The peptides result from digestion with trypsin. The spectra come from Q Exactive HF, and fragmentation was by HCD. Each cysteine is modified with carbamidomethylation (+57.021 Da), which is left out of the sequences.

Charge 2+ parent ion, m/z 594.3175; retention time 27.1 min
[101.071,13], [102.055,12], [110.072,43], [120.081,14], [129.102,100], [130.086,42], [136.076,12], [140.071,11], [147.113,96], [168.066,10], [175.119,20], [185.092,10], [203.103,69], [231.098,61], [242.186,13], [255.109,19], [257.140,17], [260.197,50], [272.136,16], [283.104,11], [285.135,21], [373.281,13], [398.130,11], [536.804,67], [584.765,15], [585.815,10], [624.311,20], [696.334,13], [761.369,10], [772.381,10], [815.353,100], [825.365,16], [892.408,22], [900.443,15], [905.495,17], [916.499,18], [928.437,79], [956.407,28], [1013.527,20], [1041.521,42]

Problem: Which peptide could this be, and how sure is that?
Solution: DRPETSEILK, 99%

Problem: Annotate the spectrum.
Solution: 102.055 Imm-E, 129.102 y1-H2O, 130.086 y1-NH3, 147.113 y1, 203.103 int(ET-CO), 231.098 int(ET), 242.186 y2-H2O, 255.109 b2-NH3, 260.197 y2, 272.136 b2, 373.281 y3, 536.804 y9++, 815.353 b7, 900.443 a8, 916.499 y8, 928.437 b8, 1013.527 a9, 1041.521 b9

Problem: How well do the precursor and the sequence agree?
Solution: Since the calculated m/z is 594.3170, the error works out to +0.9 ppm.

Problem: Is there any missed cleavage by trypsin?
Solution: Missed sites: 0.

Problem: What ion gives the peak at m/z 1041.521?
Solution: The signal at m/z 1041.521 corresponds to b9, namely the first 9 residues (DRPETSEIL), charge 1+.